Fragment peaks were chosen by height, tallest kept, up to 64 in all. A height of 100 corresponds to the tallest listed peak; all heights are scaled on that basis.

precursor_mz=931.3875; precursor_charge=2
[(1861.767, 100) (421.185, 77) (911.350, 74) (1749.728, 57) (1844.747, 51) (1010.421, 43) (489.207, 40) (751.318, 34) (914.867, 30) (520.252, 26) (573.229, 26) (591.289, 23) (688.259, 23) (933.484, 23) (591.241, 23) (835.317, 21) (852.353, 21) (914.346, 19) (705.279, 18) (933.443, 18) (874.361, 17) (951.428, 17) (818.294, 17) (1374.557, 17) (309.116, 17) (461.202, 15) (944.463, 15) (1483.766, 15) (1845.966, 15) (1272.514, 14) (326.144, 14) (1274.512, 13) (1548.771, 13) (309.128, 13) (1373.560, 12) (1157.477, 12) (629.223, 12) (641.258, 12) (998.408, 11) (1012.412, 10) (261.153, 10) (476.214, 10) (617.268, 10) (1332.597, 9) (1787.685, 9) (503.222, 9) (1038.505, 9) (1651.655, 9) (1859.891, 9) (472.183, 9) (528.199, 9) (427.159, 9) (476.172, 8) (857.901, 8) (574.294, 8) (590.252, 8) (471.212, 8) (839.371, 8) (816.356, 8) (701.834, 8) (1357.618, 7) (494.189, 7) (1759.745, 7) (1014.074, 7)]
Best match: NPNYTDFVC[Carbamidomethyl]C[Carbamidomethyl]AVC[Carbamidomethyl]NK, near certain
Mods: carbamidomethylation on C9, carbamidomethylation on C10 and carbamidomethylation on C13; Calculated monoisotopic mass: 1860.7593 Da; Explained intensity: 57%; Backbone bonds with an ion: 12 of 14; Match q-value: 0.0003; From protein: Uncharacterized protein C6orf163 homolog (Gm136, Q3V037); Residues: 4-18; Species: Mus musculus
Annotation: 1861.767 is p; 421.185 is y3; 911.350 is y7; 1010.421 is y8; 489.207 is b4; 751.318 is y6; 520.252 is y4; 573.229 is b5-NH3; 591.289 is y5; 688.259 is b6-NH3; 591.241 is PNYTD internal; 835.317 is b7-NH3; 852.353 is b7; 705.279 is b6; 874.361 is y14++; 1374.557 is y11 isotope; 309.116 is b3-NH3; 1272.514 is y10; 326.144 is b3; 1373.560 is y11; 1157.477 is y9; 261.153 is y2; 476.214 is PNYT internal; 503.222 is y4-NH3; 472.183 is b4-NH3; 590.252 is b5; 494.189 is NYTD internal

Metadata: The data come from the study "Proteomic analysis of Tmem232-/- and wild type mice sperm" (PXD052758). Organism: Mus musculus. Conditions of this sample: material: sperm from caudal epididymis; time: 8 weeks old; multiplexed genotypes: Tmem232 knockout and wild type. The digest was prepared with trypsin. What were the spectra measured on? timsTOF Pro. Peaks come from MaxQuant's processed lists, in which most multiply charged fragments are given as 1+.